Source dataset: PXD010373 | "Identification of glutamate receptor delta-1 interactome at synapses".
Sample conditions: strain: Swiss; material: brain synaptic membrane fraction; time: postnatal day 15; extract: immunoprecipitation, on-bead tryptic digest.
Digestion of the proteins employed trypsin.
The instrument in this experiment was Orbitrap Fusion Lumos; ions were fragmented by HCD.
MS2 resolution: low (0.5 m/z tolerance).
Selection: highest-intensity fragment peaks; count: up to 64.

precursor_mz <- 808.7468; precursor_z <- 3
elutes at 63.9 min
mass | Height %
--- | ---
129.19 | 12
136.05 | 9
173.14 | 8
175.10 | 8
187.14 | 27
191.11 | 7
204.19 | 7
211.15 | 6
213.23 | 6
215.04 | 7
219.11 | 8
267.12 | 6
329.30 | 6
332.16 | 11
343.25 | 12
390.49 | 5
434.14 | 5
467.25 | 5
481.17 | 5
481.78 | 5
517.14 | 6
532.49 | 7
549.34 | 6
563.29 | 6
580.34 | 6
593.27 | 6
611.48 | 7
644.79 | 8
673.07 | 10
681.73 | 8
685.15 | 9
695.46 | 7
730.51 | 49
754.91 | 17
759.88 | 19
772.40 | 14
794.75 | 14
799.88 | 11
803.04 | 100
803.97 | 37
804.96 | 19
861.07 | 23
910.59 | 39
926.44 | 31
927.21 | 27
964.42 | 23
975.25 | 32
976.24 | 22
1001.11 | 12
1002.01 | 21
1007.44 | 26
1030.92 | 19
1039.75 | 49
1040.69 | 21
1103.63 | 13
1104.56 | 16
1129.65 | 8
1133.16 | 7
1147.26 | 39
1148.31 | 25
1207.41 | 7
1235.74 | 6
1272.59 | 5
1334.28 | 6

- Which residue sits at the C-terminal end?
  The residue is lysine (K).

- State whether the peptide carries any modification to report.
  No, none.

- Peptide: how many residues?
  21 residues in total.

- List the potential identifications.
  MSQEEVNVFRLEMEGITVKGK [near certain]

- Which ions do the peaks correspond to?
  204.19 = y_2, 332.16 = y_3, 532.49 = y_5, 481.78 = y_9^2, 754.91 = y_13^2, 861.07 = y_15^2, 910.59 = y_16^2, 975.25 = y_17^2, 1039.75 = y_18^2, 1103.63 = y_19^2, 1147.26 = y_20^2, 219.11 = b_2, 129.19 = y_1-H2O, 187.14 = y_2-NH3, 191.11 = a_2, 803.04 = precursor-H2O^3